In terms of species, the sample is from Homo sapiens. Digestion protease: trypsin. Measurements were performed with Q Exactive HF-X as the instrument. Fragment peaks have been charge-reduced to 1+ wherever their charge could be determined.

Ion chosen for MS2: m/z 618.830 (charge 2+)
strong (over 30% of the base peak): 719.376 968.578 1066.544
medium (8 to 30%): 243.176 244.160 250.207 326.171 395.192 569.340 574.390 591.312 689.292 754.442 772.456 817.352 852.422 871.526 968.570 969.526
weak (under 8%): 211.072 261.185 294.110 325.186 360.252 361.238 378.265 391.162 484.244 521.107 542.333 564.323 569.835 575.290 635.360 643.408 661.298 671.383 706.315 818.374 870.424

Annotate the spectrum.
250.207	y2
261.185	int. QK(+4.03)
325.186	int. PVQ
326.171	int. PVE
360.252	y3-H2O
361.238	y3-NH3
378.265	y3
569.835	prec-H3PO4++
574.390	y5
643.408	y6-H3PO4
689.292	int. PVES(+79.97)PV
772.456	y7-H3PO4
852.422	y7-H2O
870.424	y7
871.526	y8-H3PO4
968.570	y9-H3PO4
1066.544	y9

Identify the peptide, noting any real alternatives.
AVPVES(+79.97)PVQK(+4.03)V (very strong)

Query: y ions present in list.
y2, y3, y5, y7 and y9.

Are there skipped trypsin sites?
The peptide contains none.